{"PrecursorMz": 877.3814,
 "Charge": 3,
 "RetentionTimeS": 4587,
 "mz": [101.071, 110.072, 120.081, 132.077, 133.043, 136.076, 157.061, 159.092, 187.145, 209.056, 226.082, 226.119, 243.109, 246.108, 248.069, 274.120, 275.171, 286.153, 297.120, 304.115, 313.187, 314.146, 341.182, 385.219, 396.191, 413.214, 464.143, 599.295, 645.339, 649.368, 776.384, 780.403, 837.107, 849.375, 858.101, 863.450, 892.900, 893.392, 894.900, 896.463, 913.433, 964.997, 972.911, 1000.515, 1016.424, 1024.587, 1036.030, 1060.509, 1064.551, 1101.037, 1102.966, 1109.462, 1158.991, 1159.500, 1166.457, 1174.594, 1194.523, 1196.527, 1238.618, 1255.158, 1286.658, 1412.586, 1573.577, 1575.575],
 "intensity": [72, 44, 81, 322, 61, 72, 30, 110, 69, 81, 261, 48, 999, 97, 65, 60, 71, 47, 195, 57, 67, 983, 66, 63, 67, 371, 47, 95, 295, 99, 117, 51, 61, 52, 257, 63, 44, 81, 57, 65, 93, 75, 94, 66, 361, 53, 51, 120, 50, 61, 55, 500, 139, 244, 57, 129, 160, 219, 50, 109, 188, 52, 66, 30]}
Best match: NQAVWSC(+57.02)SGC(+57.02)FC(+57.02)IFHMPC(+57.02)IQK (99%)
Modified residues: carbamidomethylation on C7, carbamidomethylation on C10, carbamidomethylation on C12 and carbamidomethylation on C18; Elemental formula: C113H168N32O31S5; Calculated mass: 2629.1157 Da; Precursor error: +2.5 ppm; Intensity explained: 66%; Bonds covered: 12 of 20; From protein: NF-X1-type zinc finger protein NFXL1 (NFXL1, Q6ZNB6); Residues: 170-190; Organism: Homo sapiens; Order not fixed by the main ion series: N1-Q2, G9-I13, P17-I19, Q20-K21
Assignments: {"b2": 243.109, "b3": 314.146, "y17^2": 1109.462, "b4": 413.214, "y16^2": 1016.424, "y5": 645.339, "b2-NH3": 226.082, "y18^2+i": 1159.500, "b3-NH3": 297.120, "y19^2": 1194.523, "y18^2": 1158.991, "y8": 1060.509, "y6": 776.384, "W immonium": 159.092, "b5": 599.295, "y15^2": 972.911, "y7": 913.433, "F immonium": 120.081, "Q immonium": 101.071, "y2": 275.171, "b4-NH3": 396.191, "internal SC(+57.02)": 248.069, "a4": 385.219, "C(cam) immonium": 133.043, "internal WS": 274.120, "y13^2": 849.375, "a3": 286.153, "H immonium": 110.072, "y14^2": 892.900}

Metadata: Sample source (organism): Homo sapiens. Experimental condition: strain: Jurkat; extract: K-GG peptide immunoprecipitation; method: SILAC triple labelling (light/medium/heavy), basic reversed-phase fractionation; fraction: basic reversed-phase fraction 1. The proteins were cleaved with trypsin. Fragmentation = HCD.